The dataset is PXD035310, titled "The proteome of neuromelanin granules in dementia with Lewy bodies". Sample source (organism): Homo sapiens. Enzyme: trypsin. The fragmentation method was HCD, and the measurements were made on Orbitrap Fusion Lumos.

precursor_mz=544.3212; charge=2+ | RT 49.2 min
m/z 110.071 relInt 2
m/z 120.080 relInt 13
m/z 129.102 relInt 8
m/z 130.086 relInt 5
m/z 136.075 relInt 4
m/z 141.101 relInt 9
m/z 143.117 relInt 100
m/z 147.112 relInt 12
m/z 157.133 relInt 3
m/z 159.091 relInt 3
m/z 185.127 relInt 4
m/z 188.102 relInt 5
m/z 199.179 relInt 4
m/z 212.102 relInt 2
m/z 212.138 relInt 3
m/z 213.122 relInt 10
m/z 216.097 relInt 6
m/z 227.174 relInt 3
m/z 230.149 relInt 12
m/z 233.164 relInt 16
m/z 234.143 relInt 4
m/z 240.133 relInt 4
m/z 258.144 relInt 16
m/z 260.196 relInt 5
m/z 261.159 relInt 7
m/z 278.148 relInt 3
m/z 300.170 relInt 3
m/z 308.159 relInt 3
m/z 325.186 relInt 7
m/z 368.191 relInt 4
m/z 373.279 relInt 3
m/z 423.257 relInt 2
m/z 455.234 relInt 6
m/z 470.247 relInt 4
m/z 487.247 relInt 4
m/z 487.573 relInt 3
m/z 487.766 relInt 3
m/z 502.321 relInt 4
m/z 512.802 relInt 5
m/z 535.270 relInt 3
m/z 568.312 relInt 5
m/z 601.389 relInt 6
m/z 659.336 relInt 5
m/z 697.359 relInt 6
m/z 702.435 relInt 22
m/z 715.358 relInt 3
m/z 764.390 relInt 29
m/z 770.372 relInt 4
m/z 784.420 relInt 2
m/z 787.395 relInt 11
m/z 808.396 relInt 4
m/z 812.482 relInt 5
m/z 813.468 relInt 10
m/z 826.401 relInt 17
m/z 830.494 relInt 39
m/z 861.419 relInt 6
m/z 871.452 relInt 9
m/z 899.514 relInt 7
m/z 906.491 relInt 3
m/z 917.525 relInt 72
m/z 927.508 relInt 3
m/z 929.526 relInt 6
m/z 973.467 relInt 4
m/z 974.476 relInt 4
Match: [Carbamidomethyl]-ISQTVEILK
Probability: 0.65
Explained peaks: 129.102 = y1-H2O+, 130.086 = y1-NH3+, 143.117 = a1+, 147.112 = y1+, 188.102 = internal SQ-CO, 199.179 = internal IL-CO, 216.097 = internal SQ, 227.174 = internal IL, 230.149 = a2+, 240.133 = b2-H2O+, 258.144 = b2+, 260.196 = y2+, 368.191 = b3-H2O+, 373.279 = y3+, 487.247 = b4+, 502.321 = y4+, 601.389 = y5+, 702.435 = y6+, 715.358 = b6+, 812.482 = y7-H2O+, 813.468 = y7-NH3+, 830.494 = y7+, 899.514 = y8-H2O+, 917.525 = y8+